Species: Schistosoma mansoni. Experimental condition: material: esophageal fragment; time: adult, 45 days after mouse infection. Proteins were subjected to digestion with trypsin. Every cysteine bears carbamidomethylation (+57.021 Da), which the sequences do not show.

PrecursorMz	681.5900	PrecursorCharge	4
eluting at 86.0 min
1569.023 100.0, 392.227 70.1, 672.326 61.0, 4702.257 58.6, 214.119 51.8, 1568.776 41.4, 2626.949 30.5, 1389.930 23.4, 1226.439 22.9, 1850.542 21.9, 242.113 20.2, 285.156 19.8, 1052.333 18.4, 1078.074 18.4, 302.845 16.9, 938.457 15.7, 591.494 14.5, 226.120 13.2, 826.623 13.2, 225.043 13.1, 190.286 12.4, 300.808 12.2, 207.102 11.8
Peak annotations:
672.326: y5
938.457: y15(2+)
214.119: b2 +NV
285.156: b3 +A
Putative IDs: {"NVATSLDFYQALARTVWDHLCSR": "60%", "another sequence or form": "40%"}